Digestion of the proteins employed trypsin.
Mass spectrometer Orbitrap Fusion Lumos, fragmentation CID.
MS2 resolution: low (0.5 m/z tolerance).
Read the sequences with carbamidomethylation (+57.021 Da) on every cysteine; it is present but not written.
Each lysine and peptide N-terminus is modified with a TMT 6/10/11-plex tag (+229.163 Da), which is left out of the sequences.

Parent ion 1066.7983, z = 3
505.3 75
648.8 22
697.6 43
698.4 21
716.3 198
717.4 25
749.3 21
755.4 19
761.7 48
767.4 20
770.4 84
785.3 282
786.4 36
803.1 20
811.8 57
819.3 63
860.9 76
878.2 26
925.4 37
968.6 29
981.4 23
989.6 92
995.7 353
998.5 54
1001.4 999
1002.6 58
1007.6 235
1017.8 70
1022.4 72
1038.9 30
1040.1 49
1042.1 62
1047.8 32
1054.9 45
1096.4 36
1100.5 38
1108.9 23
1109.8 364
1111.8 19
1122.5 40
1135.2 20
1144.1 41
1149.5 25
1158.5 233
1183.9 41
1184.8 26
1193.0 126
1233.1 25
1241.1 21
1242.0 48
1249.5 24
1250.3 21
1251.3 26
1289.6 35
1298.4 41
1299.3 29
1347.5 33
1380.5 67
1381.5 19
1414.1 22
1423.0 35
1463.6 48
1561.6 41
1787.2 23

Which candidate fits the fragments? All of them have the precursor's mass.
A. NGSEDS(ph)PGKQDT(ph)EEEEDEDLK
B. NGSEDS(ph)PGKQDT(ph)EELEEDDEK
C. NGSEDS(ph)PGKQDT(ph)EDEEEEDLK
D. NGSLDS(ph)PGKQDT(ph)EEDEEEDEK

The answer is NGSLDS(ph)PGKQDT(ph)EEDEEEDEK, option D. The b and y ions that match come to 3 for A, 3 for B, 3 for C and 20 for D.

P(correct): 99%
Marked peaks: 505.3 [y2 +EK] | 749.3 [y4 +ED] | 1007.6 [y6 +EE] | 1122.5 [y7 +D] | 1380.5 [y9 +EE] | 1561.6 [y10 +T(ph)] | 1158.5 [y15^2] | 1242.0 [y16^2 +S(ph)] | 716.3 [b5] | 819.3 [b11^2] | 1038.9 [b14^2 +T(ph)EE] | 1096.4 [b15^2 +D] | 1463.6 [y10-98] | 1193.0 [y16-98^2] | 785.3 [b6-98] | 648.8 [b9-98^2] | 770.4 [b11-98^2] | 860.9 [b12-98^2] | 925.4 [b13-98^2] | 1047.8 [b15-98^2] | 1111.8 [b16-98^2] | 1241.1 [b18-98^2] | 1298.4 [b19-98^2] | 989.6 [y6-18 or b14-98^2] | 1109.8 [y14^2 or y15-98^2] | 717.4 [b5 M+1] | 786.4 [b6-98 M+1] | 1381.5 [y9 M+1]